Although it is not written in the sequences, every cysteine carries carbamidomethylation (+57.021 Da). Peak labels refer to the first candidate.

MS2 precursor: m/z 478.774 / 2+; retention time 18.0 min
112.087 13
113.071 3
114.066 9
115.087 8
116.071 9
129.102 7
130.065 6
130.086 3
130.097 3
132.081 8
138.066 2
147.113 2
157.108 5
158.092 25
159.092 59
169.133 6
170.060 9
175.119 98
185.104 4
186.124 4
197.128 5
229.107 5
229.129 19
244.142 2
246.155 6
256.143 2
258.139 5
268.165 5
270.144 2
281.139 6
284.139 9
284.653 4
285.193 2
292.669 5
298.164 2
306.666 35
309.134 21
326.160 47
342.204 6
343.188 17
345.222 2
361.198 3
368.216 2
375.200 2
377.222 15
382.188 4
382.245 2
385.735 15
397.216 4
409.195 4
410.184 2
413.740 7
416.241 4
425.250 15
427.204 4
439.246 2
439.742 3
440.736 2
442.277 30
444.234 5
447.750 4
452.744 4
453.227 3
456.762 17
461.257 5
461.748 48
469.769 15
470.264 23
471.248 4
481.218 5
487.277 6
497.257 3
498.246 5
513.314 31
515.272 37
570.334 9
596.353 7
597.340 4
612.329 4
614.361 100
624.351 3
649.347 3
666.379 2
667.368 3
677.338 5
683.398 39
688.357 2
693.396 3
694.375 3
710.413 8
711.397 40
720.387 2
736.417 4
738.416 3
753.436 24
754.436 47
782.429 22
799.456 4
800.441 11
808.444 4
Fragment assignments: 175.119 = y1 +R, 246.155 = y2 +A, 345.222 = y3 +V, 442.277 = y4 +P, 513.314 = y5 +A, 614.361 = y6 +T, 385.735 = y7++ +R, 343.188 = b2 +WR, 444.234 = b3 +T, 515.272 = b4 +A, 258.139 = b4++, 612.329 = b5 +P, 306.666 = b5++, 711.397 = b6 +V, 782.429 = b7 +A, 157.108 = y1-H2O, 158.092 = y1-NH3, 229.129 = y2-NH3, 425.250 = y4-NH3, 596.353 = y6-H2O, 597.340 = y6-NH3, 753.436 = y7-NH3, 377.222 = y7-NH3++, 326.160 = b2-NH3, 427.204 = b3-NH3, 497.257 = b4-H2O, 498.246 = b4-NH3, 416.241 = a3, 487.277 = a4, 683.398 = a6, 754.436 = a7, 469.769 = p-H2O++, 470.264 = p-NH3++, 169.133 = int. PV-CO, 197.128 = int. PV, 268.165 = int. APV, 270.144 = int. TAP, 112.087 = R-NH3 immonium, 159.092 = W immonium
Ranked matches: {"WRTAPVAR": "almost certain"}
Modified residues: none
Share of listed intensity explained: 72%
Cleavages seen: 7 of 7
Residues whose order the peaks leave open: none

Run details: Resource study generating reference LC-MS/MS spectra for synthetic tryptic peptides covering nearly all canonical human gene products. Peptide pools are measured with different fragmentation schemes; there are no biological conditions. Recorded for this sample: run type: standard. MS2 fragmentation method: HCD. Source: synthetic peptides.